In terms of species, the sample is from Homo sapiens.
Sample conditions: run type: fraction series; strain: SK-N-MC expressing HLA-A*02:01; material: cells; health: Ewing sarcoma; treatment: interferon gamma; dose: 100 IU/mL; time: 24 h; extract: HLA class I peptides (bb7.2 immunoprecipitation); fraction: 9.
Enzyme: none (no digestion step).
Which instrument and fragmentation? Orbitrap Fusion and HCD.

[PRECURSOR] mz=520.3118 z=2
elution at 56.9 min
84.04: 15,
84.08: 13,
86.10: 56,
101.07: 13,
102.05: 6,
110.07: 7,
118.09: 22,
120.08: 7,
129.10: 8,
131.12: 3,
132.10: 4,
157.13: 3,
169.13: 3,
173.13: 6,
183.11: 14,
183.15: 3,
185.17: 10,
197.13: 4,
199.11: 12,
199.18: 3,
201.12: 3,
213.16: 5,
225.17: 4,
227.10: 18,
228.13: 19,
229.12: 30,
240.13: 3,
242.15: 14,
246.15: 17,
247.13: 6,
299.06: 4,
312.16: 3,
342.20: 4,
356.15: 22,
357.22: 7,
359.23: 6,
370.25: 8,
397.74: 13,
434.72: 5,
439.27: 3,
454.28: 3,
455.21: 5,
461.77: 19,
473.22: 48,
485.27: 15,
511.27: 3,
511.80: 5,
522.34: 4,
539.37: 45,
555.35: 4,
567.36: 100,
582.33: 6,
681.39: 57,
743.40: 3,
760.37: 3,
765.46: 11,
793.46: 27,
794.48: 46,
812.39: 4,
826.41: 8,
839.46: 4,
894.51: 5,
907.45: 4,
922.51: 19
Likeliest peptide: KQIDPVLQV
Match confidence: high, 99%
Formula: C47H82N12O14 | Matched intensity: 44% | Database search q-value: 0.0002 | Taxon: Homo sapiens | Residues whose order the peaks leave open: K1-I3
Annotation:
mz,ion
84.04,Q-NH3 immonium
84.08,K-NH3 immonium
86.10,L/I immonium
101.07,Q immonium
118.09,y1
228.13,y2-H2O
229.12,y2-NH3
240.13,b2-NH3
246.15,y2
312.16,int. DPV
342.20,y3-NH3
359.23,y3
370.25,b3
397.74,b7 2+
461.77,b8 2+
485.27,b4
511.80,p-NH3 2+
555.35,y5
582.33,b5
681.39,b6
794.48,b7
Probably mixed in: RLSPIPEEV (2+, m/z 520.29): y2 247.13, b3 357.22, b4 454.28, y4 473.22, b5 567.36, b7 793.46